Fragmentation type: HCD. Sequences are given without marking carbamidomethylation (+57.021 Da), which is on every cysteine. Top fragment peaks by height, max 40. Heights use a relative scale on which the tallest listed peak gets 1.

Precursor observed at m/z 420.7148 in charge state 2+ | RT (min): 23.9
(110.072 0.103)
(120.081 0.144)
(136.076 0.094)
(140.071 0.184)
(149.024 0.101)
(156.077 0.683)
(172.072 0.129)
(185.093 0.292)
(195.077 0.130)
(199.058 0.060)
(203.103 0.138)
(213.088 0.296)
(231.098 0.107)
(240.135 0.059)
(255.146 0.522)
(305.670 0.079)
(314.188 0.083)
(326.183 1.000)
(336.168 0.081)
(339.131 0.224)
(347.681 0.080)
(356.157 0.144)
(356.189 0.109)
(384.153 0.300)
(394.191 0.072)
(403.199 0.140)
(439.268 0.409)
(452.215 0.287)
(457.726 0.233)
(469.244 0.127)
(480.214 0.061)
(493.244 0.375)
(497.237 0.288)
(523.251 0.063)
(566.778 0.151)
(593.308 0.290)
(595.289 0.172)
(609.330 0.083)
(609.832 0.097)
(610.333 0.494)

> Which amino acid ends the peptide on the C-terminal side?
Histidine, symbol H.

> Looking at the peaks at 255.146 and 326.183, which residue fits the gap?
Delta = 71.037; match: alanine (A) (residue mass 71.037).

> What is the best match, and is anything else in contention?
ETGNIAVH
Estimated probability: 99%

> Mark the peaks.
H immonium = 110.07, y1 = 156.08, int. GN = 172.07, a2 = 203.10, b2-H2O = 213.09, b2 = 231.10, y2 = 255.15, y6++ = 305.67, y3 = 326.18, y7-NH3++ = 347.68, b4-H2O = 384.15, y4 = 439.27, b5-H2O = 497.24, y6-NH3 = 593.31, y6 = 610.33

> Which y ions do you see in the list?
y1, y2, y3, y4 and y6.

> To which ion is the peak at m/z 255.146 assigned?
mz=255.146; ion=y2; description=the last 2 residues (VH), charge 1+